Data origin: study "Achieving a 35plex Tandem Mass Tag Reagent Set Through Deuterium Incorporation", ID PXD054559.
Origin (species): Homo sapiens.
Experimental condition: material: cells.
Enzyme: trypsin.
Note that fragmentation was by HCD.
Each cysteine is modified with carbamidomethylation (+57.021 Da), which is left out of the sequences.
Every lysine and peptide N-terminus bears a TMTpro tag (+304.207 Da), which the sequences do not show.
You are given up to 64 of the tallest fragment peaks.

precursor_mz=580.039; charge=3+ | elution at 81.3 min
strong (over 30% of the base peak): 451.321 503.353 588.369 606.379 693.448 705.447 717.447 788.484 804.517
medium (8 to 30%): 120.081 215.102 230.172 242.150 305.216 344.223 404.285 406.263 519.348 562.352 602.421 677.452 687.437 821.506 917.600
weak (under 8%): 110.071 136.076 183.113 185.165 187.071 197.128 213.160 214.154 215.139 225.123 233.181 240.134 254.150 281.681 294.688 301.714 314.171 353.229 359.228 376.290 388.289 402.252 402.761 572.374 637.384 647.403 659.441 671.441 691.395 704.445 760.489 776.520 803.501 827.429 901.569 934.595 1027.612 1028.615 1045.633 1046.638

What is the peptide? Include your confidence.
TISVVLQLEK, 99%

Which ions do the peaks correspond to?
| m/z | ion |
|---|---|
| 451.321 | y1+ |
| 693.448 | y3+ |
| 821.506 | y4+ |
| 934.595 | y5+ |
| 406.263 | b1+ |
| 519.348 | b2+ |
| 606.379 | b3+ |
| 705.447 | b4+ |
| 804.517 | b5+ |
| 917.600 | b6+ |
| 562.352 | y2-H2O+ |
| 281.681 | y2-H2O++ |
| 803.501 | y4-H2O+ |
| 402.252 | y4-H2O++ |
| 588.369 | b3-H2O+ |
| 687.437 | b4-H2O+ |
| 677.452 | a4+ |
| 776.520 | a5+ |
| 185.165 | internal-VL-CO |
| 213.160 | internal-VL |
| 214.154 | internal-LQ-CO |
| 242.150 | internal-LQ |
| 305.216 | tag ion |

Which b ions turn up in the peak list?
b1, b2, b3, b4, b5 and b6.

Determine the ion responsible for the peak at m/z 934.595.
The peak at m/z 934.595 is the ion y5+, which here means the last 5 residues (LQLEK), charge 1+.

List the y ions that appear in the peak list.
y1, y3, y4 and y5.

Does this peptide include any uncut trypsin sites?
None present.